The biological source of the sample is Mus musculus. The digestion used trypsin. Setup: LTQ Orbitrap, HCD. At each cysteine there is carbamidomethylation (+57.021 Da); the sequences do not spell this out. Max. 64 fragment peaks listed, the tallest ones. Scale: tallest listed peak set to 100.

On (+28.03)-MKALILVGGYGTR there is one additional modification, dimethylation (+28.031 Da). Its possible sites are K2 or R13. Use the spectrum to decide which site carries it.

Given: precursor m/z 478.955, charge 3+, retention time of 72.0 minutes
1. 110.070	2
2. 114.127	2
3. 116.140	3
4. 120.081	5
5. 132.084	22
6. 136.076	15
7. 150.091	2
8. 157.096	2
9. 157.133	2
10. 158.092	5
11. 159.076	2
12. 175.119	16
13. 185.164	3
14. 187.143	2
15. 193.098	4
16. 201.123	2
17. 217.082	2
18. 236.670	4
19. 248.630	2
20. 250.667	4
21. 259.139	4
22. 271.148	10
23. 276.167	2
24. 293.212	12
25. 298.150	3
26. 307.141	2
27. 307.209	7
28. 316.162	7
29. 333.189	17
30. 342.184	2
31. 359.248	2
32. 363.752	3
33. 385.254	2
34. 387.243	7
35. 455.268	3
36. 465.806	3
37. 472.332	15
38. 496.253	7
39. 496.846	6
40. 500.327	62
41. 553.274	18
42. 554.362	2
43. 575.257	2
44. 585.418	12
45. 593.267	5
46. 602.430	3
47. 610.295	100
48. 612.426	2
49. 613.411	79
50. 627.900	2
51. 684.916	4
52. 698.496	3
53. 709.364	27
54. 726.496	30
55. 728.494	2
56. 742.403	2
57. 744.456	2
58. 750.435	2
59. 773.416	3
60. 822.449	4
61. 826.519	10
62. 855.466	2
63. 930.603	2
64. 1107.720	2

The modified residue is K2: (+28.03)-MK(+28.03)ALILVGGYGTR. The ion evidence from b4 at 500.327, y6 at 610.295 and b5 at 613.411 matches a modified K2 and not a modification on R13.

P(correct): 90%
Assigned peaks: 175.119 = y1 | 276.167 = y2 | 333.189 = y3 | 496.253 = y4 | 248.630 = y4²⁺ | 553.274 = y5 | 610.295 = y6 | 709.364 = y7 | 822.449 = y8 | 387.243 = b3 | 500.327 = b4 | 250.667 = b4²⁺ | 613.411 = b5 | 307.209 = b5²⁺ | 726.496 = b6 | 363.752 = b6²⁺ | 158.092 = y1-NH3 | 259.139 = y2-NH3 | 316.162 = y3-NH3 | 593.267 = y6-NH3 | 150.091 = b2-NH3²⁺ | 132.084 = a1 | 359.248 = a3 | 472.332 = a4 | 585.418 = a5 | 698.496 = a6 | 157.096 = internal-VG | 159.076 = internal-GT | 136.076 = Imm-Y